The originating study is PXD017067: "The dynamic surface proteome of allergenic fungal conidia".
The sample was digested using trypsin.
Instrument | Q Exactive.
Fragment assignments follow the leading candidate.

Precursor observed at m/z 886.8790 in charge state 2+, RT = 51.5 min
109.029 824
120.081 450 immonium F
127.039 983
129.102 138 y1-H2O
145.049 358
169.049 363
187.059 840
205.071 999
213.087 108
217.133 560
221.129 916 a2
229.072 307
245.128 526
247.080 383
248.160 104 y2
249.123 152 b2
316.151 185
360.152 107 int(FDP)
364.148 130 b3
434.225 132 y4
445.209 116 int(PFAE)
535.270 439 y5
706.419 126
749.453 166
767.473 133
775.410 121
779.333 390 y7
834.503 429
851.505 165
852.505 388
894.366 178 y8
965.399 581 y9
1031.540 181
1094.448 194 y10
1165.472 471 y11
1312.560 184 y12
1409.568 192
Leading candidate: TFDPFAEADEDTGETK
Certainty: firm
Mods: none
Intensity explained: 36%
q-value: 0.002
Stretches of unproven order: T1-F2, E10-D11, G13-E14, T15-K16